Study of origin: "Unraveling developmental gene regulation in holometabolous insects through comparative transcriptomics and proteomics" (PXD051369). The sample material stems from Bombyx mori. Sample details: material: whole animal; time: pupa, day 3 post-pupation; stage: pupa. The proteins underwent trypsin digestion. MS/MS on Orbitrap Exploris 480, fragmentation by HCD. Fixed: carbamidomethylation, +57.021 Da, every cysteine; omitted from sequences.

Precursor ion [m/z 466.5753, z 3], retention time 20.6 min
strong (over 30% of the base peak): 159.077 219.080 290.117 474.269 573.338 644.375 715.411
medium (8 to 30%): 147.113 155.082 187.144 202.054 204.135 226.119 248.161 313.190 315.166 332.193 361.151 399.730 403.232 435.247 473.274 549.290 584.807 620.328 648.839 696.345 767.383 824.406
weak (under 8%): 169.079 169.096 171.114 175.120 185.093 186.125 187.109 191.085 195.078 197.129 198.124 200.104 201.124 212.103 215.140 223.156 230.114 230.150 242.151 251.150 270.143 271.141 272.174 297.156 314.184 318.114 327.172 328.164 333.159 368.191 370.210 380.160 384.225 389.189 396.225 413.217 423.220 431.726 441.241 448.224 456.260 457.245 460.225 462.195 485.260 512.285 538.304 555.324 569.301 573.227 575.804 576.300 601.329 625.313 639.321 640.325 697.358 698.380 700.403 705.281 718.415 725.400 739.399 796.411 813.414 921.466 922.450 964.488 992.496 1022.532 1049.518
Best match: TGAAQRPN[+0.9840]GAPQTK
Reliability: 90%
Modified residues: deamidation on N8; Elemental formula: C57H96N20O21; Precursor error: -1.3 ppm; Backbone bonds with an ion: 10 of 13; Protein match: small monomeric GTPase (733058, Q19N36); Organism: Bombyx mori; Observed mass: 1396.704 Da; Order not fixed by the main ion series: P7-N8, G9-A10, P11-Q12
Peak labels: b2+ at 159.077, y13++ at 648.839, y12++ at 620.328, y11++ at 584.807, y1+ at 147.113, y2+ at 248.161, y4+ at 473.274, y10++ at 549.290, b3+ at 230.114, y8+ at 813.414, y2-H2O+ at 230.150, y6+ at 601.329, y11-NH3++ at 576.300, y13-NH3++ at 640.325, y11-H2O++ at 575.804, b3-H2O+ at 212.103, y9++ at 485.260